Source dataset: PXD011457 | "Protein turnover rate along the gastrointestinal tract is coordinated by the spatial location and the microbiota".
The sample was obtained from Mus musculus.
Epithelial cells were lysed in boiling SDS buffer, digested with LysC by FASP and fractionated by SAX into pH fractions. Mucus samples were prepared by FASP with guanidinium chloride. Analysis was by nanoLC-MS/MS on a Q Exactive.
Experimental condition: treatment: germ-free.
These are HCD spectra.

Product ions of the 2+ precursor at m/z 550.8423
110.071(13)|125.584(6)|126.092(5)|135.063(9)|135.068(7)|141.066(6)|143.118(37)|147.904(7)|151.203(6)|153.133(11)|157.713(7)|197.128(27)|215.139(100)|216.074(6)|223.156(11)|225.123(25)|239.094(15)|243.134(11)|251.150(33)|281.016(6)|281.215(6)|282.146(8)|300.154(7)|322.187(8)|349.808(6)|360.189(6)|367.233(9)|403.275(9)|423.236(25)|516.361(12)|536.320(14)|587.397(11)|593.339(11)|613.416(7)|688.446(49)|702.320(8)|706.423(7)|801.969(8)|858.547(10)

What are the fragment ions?
153.133 y1 +K(+6) | 403.275 y3 +HI | 516.361 y4 +L | 587.397 y5 +A | 688.446 y6 +T | 858.547 y8 +GI | 243.134 b2 +EL | 300.154 b3 +G | 225.123 b2-H2O | 282.146 b3-H2O | 215.139 a2 | 223.156 int LH-CO | 251.150 int LH | 322.187 int ALH | 423.236 int TALH | 110.071 immonium H

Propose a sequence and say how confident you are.
ELGITALHIK(+6)
Certainty: confident
Runners-up: none

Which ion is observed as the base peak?
m/z 215.139 is assigned as a2, that is, the first 2 residues (EL), charge 1+, minus CO.

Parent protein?
Small ribosomal subunit protein uS11 (Rps14, P62264), residues 87 to 96.